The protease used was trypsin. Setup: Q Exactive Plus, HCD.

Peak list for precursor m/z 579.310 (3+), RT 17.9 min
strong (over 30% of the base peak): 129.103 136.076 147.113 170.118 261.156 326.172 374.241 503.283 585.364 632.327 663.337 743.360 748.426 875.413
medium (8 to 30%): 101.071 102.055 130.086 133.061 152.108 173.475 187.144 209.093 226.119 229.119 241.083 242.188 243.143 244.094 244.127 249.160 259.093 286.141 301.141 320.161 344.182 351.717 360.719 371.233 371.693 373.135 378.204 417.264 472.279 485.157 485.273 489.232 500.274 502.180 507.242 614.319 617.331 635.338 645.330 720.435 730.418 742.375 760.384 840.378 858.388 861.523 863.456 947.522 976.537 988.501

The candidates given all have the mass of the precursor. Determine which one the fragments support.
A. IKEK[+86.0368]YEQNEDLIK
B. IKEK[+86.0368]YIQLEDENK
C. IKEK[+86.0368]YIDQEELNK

C fits best.

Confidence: 90%
Fragment matches:
101.07	imm(Q)
102.06	imm(E)
129.10	y1-H2O
130.09	y1-NH3
136.08	imm(Y)
147.11	y1
229.12	int ID
241.08	int EE-H2O
242.19	b2
243.14	y4-H2O++
244.09	int DQ
244.13	y2-NH3
259.09	int EE
261.16	y2
326.17	int EK[+86.0368]-H2O
344.18	int EK[+86.0368]
371.23	b3
371.69	y6-H2O++
373.14	int DQE
374.24	y3
378.20	int K[+86.0368]Y
472.28	int KEK[+86.0368]
485.27	y4-H2O
502.18	int DQEE
503.28	y4
585.36	b4
614.32	y5-H2O
617.33	b9++
632.33	y5
635.34	int KEK[+86.0368]Y
720.44	a5
730.42	b5-H2O
742.38	y6-H2O
743.36	y6-NH3
748.43	b5
760.38	y6
858.39	y7-NH3
861.52	b6
875.41	y7
976.54	b7
988.50	y8